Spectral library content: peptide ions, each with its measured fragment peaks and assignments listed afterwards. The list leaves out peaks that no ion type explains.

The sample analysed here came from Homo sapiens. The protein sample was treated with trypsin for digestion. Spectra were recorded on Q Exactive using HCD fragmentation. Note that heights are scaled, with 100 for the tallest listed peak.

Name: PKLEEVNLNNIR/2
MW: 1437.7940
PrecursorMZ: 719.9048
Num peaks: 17
175.119 25 y1
226.155 48 b2
321.228 6 b3-H2O
339.238 26 b3
468.281 7 b4
516.288 12 y4
597.324 7 b5
629.372 9 y5
671.376 24 y11++
696.393 6 b6
743.414 34 y6
842.483 29 y7
971.527 41 y8
1083.543 6 y9-NH3
1100.567 63 y9
1213.652 100 y10
1341.742 6 y11
Conf.: 99%